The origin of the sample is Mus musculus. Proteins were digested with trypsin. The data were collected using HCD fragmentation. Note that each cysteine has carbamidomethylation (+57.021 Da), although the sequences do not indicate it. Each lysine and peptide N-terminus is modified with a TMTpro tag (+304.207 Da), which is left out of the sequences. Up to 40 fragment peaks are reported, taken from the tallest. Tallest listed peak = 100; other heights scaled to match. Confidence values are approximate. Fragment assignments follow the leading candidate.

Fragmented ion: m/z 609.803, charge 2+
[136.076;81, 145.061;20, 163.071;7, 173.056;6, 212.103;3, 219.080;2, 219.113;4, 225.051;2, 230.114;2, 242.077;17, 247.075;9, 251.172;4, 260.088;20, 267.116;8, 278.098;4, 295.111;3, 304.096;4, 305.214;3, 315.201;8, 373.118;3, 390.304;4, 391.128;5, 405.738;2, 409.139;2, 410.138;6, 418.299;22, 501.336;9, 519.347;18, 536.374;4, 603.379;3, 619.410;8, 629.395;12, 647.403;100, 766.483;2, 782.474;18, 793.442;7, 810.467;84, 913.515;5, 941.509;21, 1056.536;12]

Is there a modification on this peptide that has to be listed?
No, nothing to report.

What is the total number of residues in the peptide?
8 residues in total.

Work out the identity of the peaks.
163.071: y2 +GS; 278.098: y3 +D; 409.139: y4 +M; 418.299: b1 +L; 519.347: b2 +T; 647.403: b3 +Q; 810.467: b4 +Y; 941.509: b5 +M; 1056.536: b6 +D; 145.061: y2-H2O; 260.088: y3-H2O; 391.128: y4-H2O; 501.336: b2-H2O; 629.395: b3-H2O; 793.442: b4-NH3; 390.304: a1; 619.410: a3; 782.474: a4; 913.515: a5; 173.056: DG internal; 212.103: TQ-H2O internal; 219.080: MD-CO internal; 230.114: TQ internal; 247.075: MD internal; 267.116: YM-CO internal; 295.111: YM internal; 304.096: MDG internal; 410.138: YMD internal; 136.076: Imm-Y; 305.214: whole tag

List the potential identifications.
LTQYMDGS
Confidence in the match: very strong, 99%

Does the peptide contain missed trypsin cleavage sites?
Count: 0.